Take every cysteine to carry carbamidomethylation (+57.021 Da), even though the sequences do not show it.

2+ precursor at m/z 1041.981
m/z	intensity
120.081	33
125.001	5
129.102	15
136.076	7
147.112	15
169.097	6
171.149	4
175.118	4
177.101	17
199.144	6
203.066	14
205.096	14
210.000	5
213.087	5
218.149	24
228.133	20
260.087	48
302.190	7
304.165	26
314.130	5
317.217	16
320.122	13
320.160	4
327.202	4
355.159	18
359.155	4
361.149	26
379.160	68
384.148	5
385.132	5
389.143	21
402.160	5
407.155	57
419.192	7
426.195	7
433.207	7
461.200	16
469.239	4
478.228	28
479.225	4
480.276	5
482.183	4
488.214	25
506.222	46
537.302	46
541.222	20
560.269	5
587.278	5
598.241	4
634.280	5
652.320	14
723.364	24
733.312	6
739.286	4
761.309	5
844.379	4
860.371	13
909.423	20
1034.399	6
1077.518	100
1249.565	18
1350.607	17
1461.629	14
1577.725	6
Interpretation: SDGFVVQTGDPAGEADGYVAK - 99%
Modified residues: none
Calculated monoisotopic mass: 2081.9542 Da
Share of listed intensity explained: 82%
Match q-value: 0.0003
Protein's organism: Phaeodactylum tricornutum
Ions assigned: immonium F at 120.081, y1-H2O at 129.102, immonium Y at 136.076, y1 at 147.112, internal PA at 169.097, internal VV-CO at 171.149, internal GF-CO at 177.101, internal VV at 199.144, b2 at 203.066, internal GF at 205.096, internal DP at 213.087, y2 at 218.149, internal VQ at 228.133, b3 at 260.087, internal GFV at 304.165, y3 at 317.217, internal DGF at 320.122, internal GYV at 320.160, internal VVQ at 327.202, internal PAGE at 355.159, a4 at 379.160, b4-H2O at 389.143, internal QTGD at 402.160, b4 at 407.155, internal DGFV at 419.192, internal PAGEA at 426.195, a5 at 478.228, y4 at 480.276, b5-H2O at 488.214, b5 at 506.222, y5 at 537.302, internal PAGEAD at 541.222, b6-H2O at 587.278, y7 at 723.364, y9 at 909.423, y11 at 1077.518, y13 at 1249.565, y14 at 1350.607, y16 at 1577.725

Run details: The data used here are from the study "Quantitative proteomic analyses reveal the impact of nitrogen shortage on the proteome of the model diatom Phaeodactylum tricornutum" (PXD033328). In terms of species, the sample is from Phaeodactylum tricornutum. The study provides a reference proteome of the model diatom Phaeodactylum tricornutum under nitrogen shortage. Cells were grown for 7 days in triplicate flasks in nitrogen-rich (10N10P) or nitrate-free (00N10P) artificial seawater medium, and proteomes were compared by label-free quantitative proteomics. The digesting enzyme was trypsin. Which instrument and fragmentation? Q Exactive HF and HCD.